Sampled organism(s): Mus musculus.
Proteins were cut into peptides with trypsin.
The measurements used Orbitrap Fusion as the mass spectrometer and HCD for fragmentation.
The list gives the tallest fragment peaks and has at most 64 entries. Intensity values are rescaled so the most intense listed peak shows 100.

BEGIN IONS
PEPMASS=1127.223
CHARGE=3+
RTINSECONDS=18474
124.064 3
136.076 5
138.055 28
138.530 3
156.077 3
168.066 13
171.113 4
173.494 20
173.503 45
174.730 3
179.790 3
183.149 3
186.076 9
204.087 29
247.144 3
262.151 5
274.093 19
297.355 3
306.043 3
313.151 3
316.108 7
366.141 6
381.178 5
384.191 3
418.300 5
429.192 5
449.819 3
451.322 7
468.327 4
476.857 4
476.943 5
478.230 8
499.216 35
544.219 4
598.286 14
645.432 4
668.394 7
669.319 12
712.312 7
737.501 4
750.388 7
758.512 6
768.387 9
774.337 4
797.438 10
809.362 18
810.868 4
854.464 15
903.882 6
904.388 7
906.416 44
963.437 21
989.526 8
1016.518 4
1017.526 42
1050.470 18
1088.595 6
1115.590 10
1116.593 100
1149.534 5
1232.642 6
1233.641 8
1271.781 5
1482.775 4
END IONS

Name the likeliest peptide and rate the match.
  (+304.21)-SYIEGYVPSQADVAVFEAVSGPPPADLC(+57.02)H | 0.99

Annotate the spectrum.
1116.593 (b7) | 906.416 (y8) | 1017.526 (b6) | 499.216 (PSQAD internal) | 963.437 (y9) | 1050.470 (y10) | 809.362 (y7) | 854.464 (b5) | 598.286 (PSQADV internal) | 797.438 (b4) | 989.526 (a6) | 478.230 (PPPAD internal) | 668.394 (b3) | 712.312 (y6) | 316.108 (y2) | 1088.595 (a7) | 429.192 (y3) | 381.178 (PPAD internal) | 136.076 (imm Y) | 1149.534 (y11) | 544.219 (y4) | 171.113 (VA internal) | 313.151 (PSQ internal) | 384.191 (PSQA internal) | 156.077 (y1) | 247.144 (VF internal)

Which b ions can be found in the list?
b3, b4, b5, b6 and b7.

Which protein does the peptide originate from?
Elongation factor 1-beta (Eef1b, O70251), residues 23 to 51.

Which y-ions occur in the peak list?
y1, y2, y3, y4, y6, y7, y8, y9, y10 and y11.